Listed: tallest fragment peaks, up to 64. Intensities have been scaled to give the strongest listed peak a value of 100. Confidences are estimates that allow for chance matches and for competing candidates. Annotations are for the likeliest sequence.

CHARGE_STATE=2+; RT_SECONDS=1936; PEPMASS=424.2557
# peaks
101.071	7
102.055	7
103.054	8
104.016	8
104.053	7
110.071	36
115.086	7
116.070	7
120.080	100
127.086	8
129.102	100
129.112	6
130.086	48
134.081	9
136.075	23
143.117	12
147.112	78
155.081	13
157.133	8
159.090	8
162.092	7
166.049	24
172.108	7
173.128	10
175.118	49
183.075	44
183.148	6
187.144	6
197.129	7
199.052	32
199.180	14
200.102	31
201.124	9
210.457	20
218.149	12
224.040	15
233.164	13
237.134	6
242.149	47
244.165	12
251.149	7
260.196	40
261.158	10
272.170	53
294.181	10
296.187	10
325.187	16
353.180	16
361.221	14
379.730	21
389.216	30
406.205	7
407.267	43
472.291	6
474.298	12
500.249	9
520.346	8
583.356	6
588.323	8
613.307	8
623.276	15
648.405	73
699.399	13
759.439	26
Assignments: y1 +K 147.112 | y2 +L 260.196 | y3 +F 407.267 | y4 +I 520.346 | y6 +GA 648.405 | b2 +AQ 200.102 | y1-H2O 129.102 | y1-NH3 130.086 | y7-NH3 759.439 | b2-NH3 183.075 | a2 172.108 | internal GAI 242.149 | internal GAIF 389.216 | imm(Q) 101.071 | imm(F) 120.080
Rank 1: AQGAIFLK
Assignment confidence: 0.99
Formula: C40H66N10O10
Calculated monoisotopic mass: 846.4963 Da
Bonds covered: 5 of 7
Precursor neutral mass: 846.497 Da
Order not fixed by the main ion series: A1-Q2, G3-A4

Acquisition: The protease used was trypsin. Spectrometer: Q Exactive HF.